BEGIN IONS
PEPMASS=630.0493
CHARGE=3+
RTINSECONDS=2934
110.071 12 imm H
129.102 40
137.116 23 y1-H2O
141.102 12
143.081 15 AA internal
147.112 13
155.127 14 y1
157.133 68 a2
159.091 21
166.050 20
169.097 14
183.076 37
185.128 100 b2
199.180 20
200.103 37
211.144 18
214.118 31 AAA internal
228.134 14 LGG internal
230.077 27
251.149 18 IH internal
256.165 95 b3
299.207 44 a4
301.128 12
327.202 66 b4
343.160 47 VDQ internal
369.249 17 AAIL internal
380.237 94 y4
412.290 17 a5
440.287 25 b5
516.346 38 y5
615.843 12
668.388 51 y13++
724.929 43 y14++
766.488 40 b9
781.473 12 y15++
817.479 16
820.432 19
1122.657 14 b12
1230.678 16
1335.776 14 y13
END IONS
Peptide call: LAAAILGGVDQIHIK[Label:13C(6)15N(2)]PGAK[Label:13C(6)15N(2)] (almost certain)
Mods: a heavy SILAC label on K15 and a heavy SILAC label on K19
Molecular formula: C73[13C]12H146N20[15N]4O23
Monoisotopic mass: 1887.1277 Da
Mass error: -0.8 ppm
Bond coverage: 10 of 18
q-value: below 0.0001
From protein: rRNA 2'-O-methyltransferase fibrillarin (FBL, P22087)
Taxon: Homo sapiens

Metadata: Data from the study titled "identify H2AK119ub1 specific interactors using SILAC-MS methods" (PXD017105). The sample was sourced from Homo sapiens. Sample details: strain: HEK293T; material: nuclear extract pull-down; extract: mononucleosome pull-down, in-gel digest; bait: H2AK119ub1 mononucleosome and unmodified H2A mononucleosome mixed. The proteins were cleaved with trypsin. Instrument: Q Exactive, HCD.